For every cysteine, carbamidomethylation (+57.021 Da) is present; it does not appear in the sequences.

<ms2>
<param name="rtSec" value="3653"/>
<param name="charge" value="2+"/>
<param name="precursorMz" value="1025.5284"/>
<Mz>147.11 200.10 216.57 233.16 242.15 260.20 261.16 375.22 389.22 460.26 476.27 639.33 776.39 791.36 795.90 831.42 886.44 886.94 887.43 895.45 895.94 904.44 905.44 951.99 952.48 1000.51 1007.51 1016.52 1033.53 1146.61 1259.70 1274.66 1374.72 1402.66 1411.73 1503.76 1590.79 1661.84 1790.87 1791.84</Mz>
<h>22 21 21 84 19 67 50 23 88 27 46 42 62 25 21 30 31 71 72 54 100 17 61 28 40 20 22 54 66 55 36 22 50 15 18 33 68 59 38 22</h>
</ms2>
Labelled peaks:
147.11  y1 +K
260.20  y2 +L
375.22  y3 +D
476.27  y4 +T
639.33  y5 +Y
776.39  y6 +H
905.44  y7 +E
1033.53  y8 +K
1146.61  y9 +L
1259.70  y10 +L
1374.72  y11 +D
1503.76  y12 +E
1590.79  y13 +S
795.90  y13(2+)
1661.84  y14 +A
831.42  y14(2+)
895.45  y15(2+) +Q
951.99  y16(2+) +L
261.16  b2 +FL
389.22  b3 +Q
460.26  b4 +A
791.36  b7 +SED
904.44  b8 +L
1274.66  b11 +LKE
1411.73  b12 +H
1790.87  b15 +YTD
895.94  b15(2+)
952.48  b16(2+) +L
1000.51  b9-17
886.94  b15-18(2+)
233.16  a2
1016.52  parent-18(2+)
200.10  internal-QA
242.15  internal-LQ
Best hit: FLQASEDLLKEHYTDLK
Chance of being right: 0.99
Modifications: none | Molecular formula: C93H144N22O30 | Calculated mass: 2049.0419 Da | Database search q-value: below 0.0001 | Neutral mass: 2049.042 Da | Stretches of unproven order: none

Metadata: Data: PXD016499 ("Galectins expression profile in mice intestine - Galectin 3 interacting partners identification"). Taxon: Mus musculus. Conditions of this sample: strain: C57BL/6; material: jejunum enterocytes. Digest: trypsin. Note that fragmentation was by HCD.